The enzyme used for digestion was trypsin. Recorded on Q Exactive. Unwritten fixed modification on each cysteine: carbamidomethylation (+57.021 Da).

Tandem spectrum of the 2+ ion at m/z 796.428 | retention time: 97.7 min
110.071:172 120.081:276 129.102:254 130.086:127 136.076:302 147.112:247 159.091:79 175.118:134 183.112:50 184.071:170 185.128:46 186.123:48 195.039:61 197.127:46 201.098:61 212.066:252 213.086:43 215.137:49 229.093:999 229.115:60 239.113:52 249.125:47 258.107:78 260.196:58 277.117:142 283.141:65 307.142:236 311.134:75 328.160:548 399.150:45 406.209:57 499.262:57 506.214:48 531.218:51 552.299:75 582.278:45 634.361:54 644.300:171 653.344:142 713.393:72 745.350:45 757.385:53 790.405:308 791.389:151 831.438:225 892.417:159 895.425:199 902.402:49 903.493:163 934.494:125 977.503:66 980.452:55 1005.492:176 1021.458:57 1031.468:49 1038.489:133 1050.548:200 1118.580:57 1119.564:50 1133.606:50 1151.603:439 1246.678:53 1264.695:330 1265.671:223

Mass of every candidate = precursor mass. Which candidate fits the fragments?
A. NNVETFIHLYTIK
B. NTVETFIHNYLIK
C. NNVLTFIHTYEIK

NNVLTFIHTYEIK, candidate C. The counts of b and y ions that match are 5 for A, 2 for B and 11 for C.

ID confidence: very strong
Peak identities: 147.112: y1, 260.196: y2, 552.299: y4, 653.344: y5, 790.405: y6, 903.493: y7, 1050.548: y8, 1151.603: y9, 1264.695: y10, 229.093: b2, 328.160: b3, 129.102: y1-H2O, 130.086: y1-NH3, 1133.606: y9-H2O, 1246.678: y10-H2O, 212.066: b2-NH3, 311.134: b3-NH3, 201.098: a2, 197.127: int LT-H2O, 215.137: int LT, 239.113: int HT, 499.262: int TFIH, 531.218: int HTYE, 110.071: immonium H, 120.081: immonium F, 136.076: immonium Y